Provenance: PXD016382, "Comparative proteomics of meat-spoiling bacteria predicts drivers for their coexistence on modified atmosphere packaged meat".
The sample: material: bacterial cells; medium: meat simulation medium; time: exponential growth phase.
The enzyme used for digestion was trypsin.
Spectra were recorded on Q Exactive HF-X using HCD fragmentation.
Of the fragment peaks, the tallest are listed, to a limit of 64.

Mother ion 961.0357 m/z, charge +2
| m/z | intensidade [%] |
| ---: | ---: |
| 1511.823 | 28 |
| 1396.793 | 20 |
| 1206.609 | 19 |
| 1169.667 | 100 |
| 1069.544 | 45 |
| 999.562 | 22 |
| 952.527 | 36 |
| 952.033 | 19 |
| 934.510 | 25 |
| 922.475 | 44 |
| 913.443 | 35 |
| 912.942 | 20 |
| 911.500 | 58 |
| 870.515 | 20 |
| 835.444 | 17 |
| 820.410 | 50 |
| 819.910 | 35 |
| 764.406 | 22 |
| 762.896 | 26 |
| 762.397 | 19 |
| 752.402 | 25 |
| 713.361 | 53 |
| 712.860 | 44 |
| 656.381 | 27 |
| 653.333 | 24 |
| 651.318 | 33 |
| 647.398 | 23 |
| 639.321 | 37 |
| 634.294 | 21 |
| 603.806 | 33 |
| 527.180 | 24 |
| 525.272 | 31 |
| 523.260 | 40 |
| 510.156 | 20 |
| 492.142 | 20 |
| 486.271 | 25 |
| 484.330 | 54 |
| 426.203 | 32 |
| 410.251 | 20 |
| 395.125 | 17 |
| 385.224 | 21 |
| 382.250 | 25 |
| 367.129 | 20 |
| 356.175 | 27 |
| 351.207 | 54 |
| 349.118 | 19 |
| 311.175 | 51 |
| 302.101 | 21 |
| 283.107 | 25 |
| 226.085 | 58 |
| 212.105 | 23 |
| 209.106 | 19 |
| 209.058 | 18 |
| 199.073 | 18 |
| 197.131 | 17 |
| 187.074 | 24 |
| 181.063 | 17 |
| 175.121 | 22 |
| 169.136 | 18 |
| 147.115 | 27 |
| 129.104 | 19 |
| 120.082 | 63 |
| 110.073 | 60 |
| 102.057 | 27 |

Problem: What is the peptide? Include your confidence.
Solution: VPNVDNIGLETLGLTHTK, probability 99%

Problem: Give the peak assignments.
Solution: 102.057 [imm. E], 110.073 [imm. H], 129.104 [y_1-H2O+], 147.115 [y_1+], 169.136 [a_2+], 197.131 [b_2+], 311.175 [b_3+], 385.224 [y_3+], 426.203 [int PNVD], 486.271 [y_4+], 525.272 [b_5+], 639.321 [b_6+], 653.333 [int PNVDNI], 656.381 [y_6+], 752.402 [b_7+], 870.515 [y_8+], 911.500 [y_17++], 952.033 [parent-H2O++], 952.527 [parent-NH3++], 999.562 [y_9+], 1169.667 [y_11+], 1396.793 [y_13+], 1511.823 [y_14+]

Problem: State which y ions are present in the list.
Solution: y1, y3, y4, y6, y8, y9, y11, y13, y14 and y17.

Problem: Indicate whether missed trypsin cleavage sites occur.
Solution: None were missed.

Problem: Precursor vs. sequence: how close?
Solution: Calculated m/z: 961.0231; error: +13.1 ppm.

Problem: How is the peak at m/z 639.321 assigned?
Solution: m/z 639.321 is b_6+: the first 6 residues (VPNVDN), charge 1+.